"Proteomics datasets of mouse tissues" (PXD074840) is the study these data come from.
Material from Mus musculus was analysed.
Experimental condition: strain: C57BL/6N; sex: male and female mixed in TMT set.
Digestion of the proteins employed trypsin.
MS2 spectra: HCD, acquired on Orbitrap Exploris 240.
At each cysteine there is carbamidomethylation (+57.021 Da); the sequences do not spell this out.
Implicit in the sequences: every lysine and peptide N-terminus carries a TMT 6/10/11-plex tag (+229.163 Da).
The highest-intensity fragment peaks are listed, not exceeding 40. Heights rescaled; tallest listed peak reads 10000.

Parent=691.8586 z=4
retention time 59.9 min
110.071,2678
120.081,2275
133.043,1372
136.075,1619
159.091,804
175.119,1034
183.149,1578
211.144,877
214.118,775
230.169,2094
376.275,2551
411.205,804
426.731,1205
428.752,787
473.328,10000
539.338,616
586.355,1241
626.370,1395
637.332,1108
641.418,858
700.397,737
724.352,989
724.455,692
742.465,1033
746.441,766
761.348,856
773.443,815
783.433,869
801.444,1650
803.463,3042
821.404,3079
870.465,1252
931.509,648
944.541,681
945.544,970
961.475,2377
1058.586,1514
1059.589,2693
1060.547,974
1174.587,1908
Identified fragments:
y1 +K	376.275
y2 +Y	539.338
y3 +S	626.370
y4 +F	773.443
b11++	761.348
imm H	110.071
imm F	120.081
imm C(cam)	133.043
imm Y	136.075
cleaved tag	230.169
Interpretation: HVSEAVCDEQHLFLPFSYK, probability 90%
Mods: only the fixed ones; Chemical formula: C121[13C]8H192N28[15N]2O35S; Intensity explained: 26%; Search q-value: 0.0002; Species: Mus musculus; Order not shown by the fragments: H1-H11, L12-P15
Apparently also in the isolation window: WGLGGTCVNVGCIPK, 3+, precursor 692.71. Ions: y2 473.328, b3 586.355, b5 700.397, y4 746.441, b6 801.444, y5 803.463, b7 961.475, b8 1060.547, b9 1174.587